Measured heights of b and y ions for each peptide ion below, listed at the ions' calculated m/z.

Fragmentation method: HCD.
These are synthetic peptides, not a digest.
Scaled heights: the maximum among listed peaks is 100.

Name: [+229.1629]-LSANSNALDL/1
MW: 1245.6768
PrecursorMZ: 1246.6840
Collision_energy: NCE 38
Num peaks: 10
343.25 100 b1
430.29 98 b2
501.32 59 b3
615.37 80 b4
702.40 40 b5
816.44 97 b6
817.41 13 y8
887.48 44 b7
1000.56 9 b8
1115.59 23 b9

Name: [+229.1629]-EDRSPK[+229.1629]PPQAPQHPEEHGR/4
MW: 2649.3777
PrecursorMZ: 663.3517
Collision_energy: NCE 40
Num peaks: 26
175.12 18 y1
232.14 5 y2
315.67 5 b3^2+
362.67 14 y6^2+
369.20 24 y3
431.20 7 y7^2+
474.24 10 b2
498.24 15 y4
498.62 16 b9^3+
522.30 14 b10^3+
554.65 11 b11^3+
586.35 5 b6^2+
597.34 21 b12^3+
627.28 15 y5
630.34 4 b3
634.87 3 b7^2+
643.02 6 b13^3+
724.34 100 y6
747.43 25 b9^2+
782.95 14 b10^2+
831.47 8 b11^2+
861.40 16 y7
895.50 20 b12^2+
989.45 4 y8
1086.51 9 y9
1171.68 5 b6

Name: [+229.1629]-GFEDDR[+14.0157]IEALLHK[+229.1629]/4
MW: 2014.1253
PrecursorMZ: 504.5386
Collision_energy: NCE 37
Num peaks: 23
257.17 99 y2^2+
287.19 2 b1
313.71 9 y3^2+
370.26 1 y4^2+
376.28 100 y1
405.77 2 y5^2+
408.27 5 y8^3+
434.26 4 b2
446.61 28 y9^3+
470.29 2 y6^2+
482.24 6 b6^2+
513.33 75 y2
526.84 2 y7^2+
538.78 4 b7^2+
547.29 1 b12^3+
563.30 6 b3
603.30 39 b8^2+
626.42 10 y3
638.82 68 b9^2+
678.33 43 b4
695.36 69 b10^2+
751.91 23 b11^2+
793.36 6 b5